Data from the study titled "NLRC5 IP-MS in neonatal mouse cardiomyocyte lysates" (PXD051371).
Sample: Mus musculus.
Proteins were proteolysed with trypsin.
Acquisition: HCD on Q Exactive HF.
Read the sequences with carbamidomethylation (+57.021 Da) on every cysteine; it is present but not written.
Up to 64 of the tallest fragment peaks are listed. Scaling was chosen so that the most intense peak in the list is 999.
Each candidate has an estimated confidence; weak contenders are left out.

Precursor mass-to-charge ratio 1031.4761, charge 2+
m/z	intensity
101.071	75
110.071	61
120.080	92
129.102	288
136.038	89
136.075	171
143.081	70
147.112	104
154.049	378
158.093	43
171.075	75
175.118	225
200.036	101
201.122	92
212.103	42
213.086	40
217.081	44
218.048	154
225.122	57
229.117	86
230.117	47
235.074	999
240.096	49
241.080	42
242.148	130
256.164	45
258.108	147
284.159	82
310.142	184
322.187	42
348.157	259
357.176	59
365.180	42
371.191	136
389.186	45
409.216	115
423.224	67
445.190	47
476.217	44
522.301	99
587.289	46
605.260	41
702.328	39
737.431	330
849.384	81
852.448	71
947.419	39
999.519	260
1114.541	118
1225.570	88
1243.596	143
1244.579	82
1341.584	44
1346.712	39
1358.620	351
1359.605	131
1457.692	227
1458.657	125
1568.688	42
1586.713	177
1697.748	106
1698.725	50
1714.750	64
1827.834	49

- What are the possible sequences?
  SM(ox)IQEVDEDFDSKLSFR 99%

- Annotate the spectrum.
  101.071 immonium Q, 120.080 immonium F, 158.093 y1-17, 171.075 b2-64, 175.118 y1, 201.122 internal LS, 229.117 internal EV, 235.074 b2, 240.096 internal QE-18, 242.148 internal IQ, 258.108 internal QE, 284.159 b3-64, 322.187 y2, 348.157 b3, 357.176 internal QEV, 371.191 internal IQE, 389.186 internal M(ox)IQ, 409.216 y3, 476.217 b4, 522.301 y4, 605.260 b5, 737.431 y6, 849.384 y14-17^2, 852.448 y7, 999.519 y8, 1114.541 y9, 1225.570 y10-18, 1243.596 y10, 1341.584 y11-17, 1358.620 y11, 1457.692 y12, 1586.713 y13, 1697.748 y14-17